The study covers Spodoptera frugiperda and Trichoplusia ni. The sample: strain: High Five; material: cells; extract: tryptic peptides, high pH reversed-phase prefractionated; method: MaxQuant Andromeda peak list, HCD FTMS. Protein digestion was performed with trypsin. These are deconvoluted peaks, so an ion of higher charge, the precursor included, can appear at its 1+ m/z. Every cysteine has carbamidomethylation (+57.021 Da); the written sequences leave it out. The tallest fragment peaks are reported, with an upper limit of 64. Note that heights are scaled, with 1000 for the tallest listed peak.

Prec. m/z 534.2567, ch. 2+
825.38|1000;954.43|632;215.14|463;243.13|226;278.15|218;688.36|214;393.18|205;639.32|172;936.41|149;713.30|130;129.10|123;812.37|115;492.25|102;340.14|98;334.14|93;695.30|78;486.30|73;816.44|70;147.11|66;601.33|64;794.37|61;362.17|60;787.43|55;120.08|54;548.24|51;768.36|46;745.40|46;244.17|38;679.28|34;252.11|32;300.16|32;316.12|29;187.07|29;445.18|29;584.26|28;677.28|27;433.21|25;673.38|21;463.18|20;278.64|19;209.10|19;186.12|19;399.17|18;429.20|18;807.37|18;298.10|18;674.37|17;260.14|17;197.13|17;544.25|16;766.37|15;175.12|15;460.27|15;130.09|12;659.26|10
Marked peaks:
120.08,imm(F)
129.10,y1-18
130.09,y1-17
147.11,y1
187.07,int. EG
215.14,a2
243.13,b2
260.14,y2-18
278.15,y2
298.10,int. EGE-18
300.16,b3
316.12,int. EGE
334.14,int. GEF
362.17,int. FVD
393.18,y3
429.20,b4
433.21,int. GEFV
463.18,int. EGEF
492.25,y4
639.32,y5
768.36,y6
807.37,y7-18
825.38,y7
936.41,y8-18
954.43,y8
Top hit: IEGEFVDMK - 99%
Mods: none
Molecular formula: C47H74N10O16S
Precursor mass error: -1.5 ppm
From protein: Titin isoform X1 (LOC113495447, A0A7E5VNR1)
Residues: 3334-3342
Protein's organism: Trichoplusia ni